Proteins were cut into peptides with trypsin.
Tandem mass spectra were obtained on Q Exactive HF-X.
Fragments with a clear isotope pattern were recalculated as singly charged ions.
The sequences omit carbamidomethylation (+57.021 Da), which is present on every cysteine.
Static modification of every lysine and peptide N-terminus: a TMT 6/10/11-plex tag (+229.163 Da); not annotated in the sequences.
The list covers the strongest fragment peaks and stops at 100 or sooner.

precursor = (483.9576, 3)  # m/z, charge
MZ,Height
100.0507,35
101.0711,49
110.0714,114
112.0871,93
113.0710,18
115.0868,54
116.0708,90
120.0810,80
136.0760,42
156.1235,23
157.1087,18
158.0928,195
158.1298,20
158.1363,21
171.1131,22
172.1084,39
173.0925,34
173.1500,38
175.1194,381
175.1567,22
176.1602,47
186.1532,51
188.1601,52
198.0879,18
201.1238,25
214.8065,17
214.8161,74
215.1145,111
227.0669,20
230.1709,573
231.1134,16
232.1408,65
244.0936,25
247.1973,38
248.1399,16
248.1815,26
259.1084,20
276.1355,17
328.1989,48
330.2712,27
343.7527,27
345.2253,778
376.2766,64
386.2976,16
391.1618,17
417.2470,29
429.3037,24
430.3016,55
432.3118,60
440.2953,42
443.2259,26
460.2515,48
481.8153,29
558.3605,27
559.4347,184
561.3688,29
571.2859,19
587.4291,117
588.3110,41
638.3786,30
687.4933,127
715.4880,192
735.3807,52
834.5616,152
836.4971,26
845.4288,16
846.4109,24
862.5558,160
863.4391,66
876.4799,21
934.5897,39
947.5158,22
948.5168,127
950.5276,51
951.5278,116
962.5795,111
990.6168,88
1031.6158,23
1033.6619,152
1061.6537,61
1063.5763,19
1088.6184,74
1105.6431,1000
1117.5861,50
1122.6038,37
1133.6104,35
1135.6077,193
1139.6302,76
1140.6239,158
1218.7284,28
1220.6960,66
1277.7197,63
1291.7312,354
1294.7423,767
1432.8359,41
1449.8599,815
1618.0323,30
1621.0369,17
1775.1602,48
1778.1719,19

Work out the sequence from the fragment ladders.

The precursor ion at m/z 483.9576 carries charge 3+, so its neutral mass is 1448.851 Da.

y series, read from the C-terminus, starting from water plus a proton (19.018):
y1 175.1194: +156.1016 = R
y2 232.1408: +57.0214 = G
y3 345.2253: +113.0845 = L/I
y4 460.2515: +115.0262 = D
y5 588.3110: +128.0595 = Q
y6 735.3807: +147.0697 = F
y7 863.4391: +128.0584 = Q
Last y ion to whole peptide (MH+): 586.42 = K(+229.16) with the terminal +229.16

In the b series, reading runs from the N-terminus and begins at a proton (1.007):
b1 587.4291: +586.4218 = K(+229.16) with the terminal +229.16
b2 715.4880: +128.0589 = Q
b3 862.5558: +147.0678 = F
b4 990.6168: +128.0610 = Q
b5 1105.6431: +115.0263 = D
b6 1218.7284: +113.0853 = L/I
What remains between the final b ion and the whole peptide (MH+, less water)? 213.12 = a gap that may be G + R, or N + V (this step gives no order)

Matched peptide: KQFQDLGR. Calculated mass: 1448.851 Da. The steps do not tell L from I, so the letters chosen there are not shown by the ladders.

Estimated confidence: very high
Peaks accounted for:
175.1194	y1
232.1408	y2
345.2253	y3
460.2515	y4
588.3110	y5
735.3807	y6
863.4391	y7
587.4291	b1
715.4880	b2
862.5558	b3
990.6168	b4
1105.6431	b5
1218.7284	b6
638.3786	b7^2
157.1087	y1-H2O
158.0928	y1-NH3
215.1145	y2-NH3
328.1989	y3-NH3
443.2259	y4-NH3
571.2859	y5-NH3
845.4288	y7-H2O
846.4109	y7-NH3
1088.6184	b5-NH3
559.4347	a1
687.4933	a2
834.5616	a3
1449.8599	precursor
171.1131	int LG
244.0936	int QD
248.1399	int QF-CO
276.1355	int QF
391.1618	int FQD
101.0711	imm(Q)
112.0871	imm(R-NH3)
120.0810	imm(F)
230.1709	whole tag